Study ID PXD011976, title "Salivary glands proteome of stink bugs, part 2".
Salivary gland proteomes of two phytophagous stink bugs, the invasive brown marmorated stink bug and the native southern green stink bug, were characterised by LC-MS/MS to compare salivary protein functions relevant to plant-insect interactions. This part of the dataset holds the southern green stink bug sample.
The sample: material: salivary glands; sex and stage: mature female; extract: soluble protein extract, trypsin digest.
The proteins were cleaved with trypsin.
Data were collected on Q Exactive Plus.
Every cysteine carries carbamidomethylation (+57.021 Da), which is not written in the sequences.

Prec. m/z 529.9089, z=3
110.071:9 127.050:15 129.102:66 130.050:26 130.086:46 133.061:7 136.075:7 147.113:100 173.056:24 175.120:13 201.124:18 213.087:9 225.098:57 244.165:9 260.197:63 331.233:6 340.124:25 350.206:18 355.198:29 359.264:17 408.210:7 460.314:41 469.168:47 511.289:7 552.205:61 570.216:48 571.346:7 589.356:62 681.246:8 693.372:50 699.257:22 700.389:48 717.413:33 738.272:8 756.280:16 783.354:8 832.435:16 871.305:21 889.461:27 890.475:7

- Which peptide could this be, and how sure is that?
  SHDETEGDQETVLK
Certainty: 99%

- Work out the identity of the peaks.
  imm H 110.071; y(1)-H2O 129.102; y(1)-NH3 130.086; y(1) 147.113; internal-GD 173.056; internal-TV 201.124; b(2) 225.098; y(2) 260.197; b(3) 340.124; y(6)-H2O++ 350.206; y(3) 359.264; y(7)-NH3++ 408.210; y(4) 460.314; b(4) 469.168; b(5)-H2O 552.205; b(5) 570.216; y(5)-H2O 571.346; y(5) 589.356; b(6)-H2O 681.246; b(6) 699.257; y(6)-NH3 700.389; y(6) 717.413; b(7)-H2O 738.272; b(7) 756.280; y(7) 832.435; b(8) 871.305; y(8) 889.461

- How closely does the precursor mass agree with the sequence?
  The computed m/z is 529.9093; the error is therefore -0.7 ppm.

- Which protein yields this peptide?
  Calnexin (NEZAVI_LOCUS4193, A0A9P0GZK9), residues 597 to 610.